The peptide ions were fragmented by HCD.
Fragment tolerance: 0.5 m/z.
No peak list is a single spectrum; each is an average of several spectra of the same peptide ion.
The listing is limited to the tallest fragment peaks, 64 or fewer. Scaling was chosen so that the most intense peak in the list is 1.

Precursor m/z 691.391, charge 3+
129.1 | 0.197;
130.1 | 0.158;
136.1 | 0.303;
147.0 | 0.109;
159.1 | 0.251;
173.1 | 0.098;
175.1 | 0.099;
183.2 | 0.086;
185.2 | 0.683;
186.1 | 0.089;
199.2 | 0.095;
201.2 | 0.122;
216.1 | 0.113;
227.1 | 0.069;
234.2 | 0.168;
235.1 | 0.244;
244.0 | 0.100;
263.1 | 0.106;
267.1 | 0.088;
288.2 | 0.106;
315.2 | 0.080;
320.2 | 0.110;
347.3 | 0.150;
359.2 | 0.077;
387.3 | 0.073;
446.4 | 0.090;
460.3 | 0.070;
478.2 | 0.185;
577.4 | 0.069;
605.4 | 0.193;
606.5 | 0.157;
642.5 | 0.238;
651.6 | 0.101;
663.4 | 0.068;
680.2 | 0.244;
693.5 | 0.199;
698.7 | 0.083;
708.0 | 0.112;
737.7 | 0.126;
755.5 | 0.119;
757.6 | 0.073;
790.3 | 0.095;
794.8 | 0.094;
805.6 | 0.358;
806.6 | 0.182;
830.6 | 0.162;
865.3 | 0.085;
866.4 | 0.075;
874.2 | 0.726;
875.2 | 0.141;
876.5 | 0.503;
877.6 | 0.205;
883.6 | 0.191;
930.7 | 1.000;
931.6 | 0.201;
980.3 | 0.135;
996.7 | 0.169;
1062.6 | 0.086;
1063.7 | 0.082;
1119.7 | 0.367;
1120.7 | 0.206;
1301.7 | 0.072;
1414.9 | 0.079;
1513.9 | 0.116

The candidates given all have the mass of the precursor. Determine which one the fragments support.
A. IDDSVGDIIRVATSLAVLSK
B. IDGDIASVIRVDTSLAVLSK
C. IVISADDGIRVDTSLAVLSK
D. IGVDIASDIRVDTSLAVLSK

C: IVISADDGIRVDTSLAVLSK.

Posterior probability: 99%
Assigned peaks:
m/z 930.7: y18²⁺
m/z 874.2: y17²⁺
m/z 185.2: a2
m/z 680.2: y13²⁺
m/z 642.5: y12-H2O²⁺
m/z 129.1: y1-H2O
m/z 234.2: y2
m/z 830.6: y16²⁺
m/z 347.3: y3
m/z 980.3: y19²⁺
m/z 737.7: y14²⁺
m/z 216.1: y2-H2O
m/z 147.0: y1
m/z 651.6: y12²⁺
m/z 794.8: y15²⁺
m/z 446.4: y4
m/z 359.2: y7²⁺
m/z 1301.7: y12